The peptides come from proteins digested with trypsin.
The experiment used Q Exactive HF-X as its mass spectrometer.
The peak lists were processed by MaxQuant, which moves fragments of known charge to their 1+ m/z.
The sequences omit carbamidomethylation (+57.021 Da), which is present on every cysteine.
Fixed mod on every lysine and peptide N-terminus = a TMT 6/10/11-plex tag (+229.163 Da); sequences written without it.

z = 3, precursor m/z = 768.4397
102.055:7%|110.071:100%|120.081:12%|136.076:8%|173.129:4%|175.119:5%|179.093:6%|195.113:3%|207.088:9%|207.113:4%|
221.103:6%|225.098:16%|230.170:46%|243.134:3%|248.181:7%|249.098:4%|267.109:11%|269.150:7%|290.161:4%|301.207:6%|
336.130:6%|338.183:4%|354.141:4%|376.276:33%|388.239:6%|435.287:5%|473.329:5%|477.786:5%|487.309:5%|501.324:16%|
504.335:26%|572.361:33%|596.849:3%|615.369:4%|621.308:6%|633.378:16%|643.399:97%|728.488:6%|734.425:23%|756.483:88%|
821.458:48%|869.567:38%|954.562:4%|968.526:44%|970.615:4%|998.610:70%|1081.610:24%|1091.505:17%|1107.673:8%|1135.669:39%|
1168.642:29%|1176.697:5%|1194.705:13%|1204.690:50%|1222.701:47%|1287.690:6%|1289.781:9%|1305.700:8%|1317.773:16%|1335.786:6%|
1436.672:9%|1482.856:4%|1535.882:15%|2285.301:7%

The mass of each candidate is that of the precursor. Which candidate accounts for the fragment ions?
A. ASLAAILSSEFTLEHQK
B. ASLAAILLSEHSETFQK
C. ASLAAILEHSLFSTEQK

Option: C; peptide: ASLAAILEHSLFSTEQK. b and y ions matched to peaks: 9 for A, 11 for B and 21 for C.

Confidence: 99%
Ion assignments: 110.071 H immonium | 643.399 b5 | 756.483 b6 | 998.610 b8 | 1204.690 b10-H2O | 821.458 y5 | 1222.701 b10 | 230.170 whole tag | 968.526 y6 | 1135.669 b9 | 869.567 b7 | 572.361 b4 | 376.276 y1 | 1168.642 y8 | 504.335 y2 | 1081.610 y7 | 734.425 y4 | 225.098 int(HS) | 1317.773 b11-H2O | 633.378 y3 | 501.324 b3 | 1194.705 a10 | 120.081 F immonium | 267.109 int(EH) | 207.088 int(HS-H2O) | 1305.700 y9 | 1107.673 a9 | 102.055 E immonium | 301.207 b1 | 1287.690 y9-H2O | 728.488 a6 | 388.239 b2 | 336.130 int(EHS-H2O) | 1335.786 b11 | 487.309 y2-NH3 | 473.329 a3 | 354.141 int(EHS) | 970.615 a8 | 249.098 int(EH-H2O) | 615.369 y3-H2O | 1482.856 b12 | 338.183 int(HSL) | 243.134 int(LE)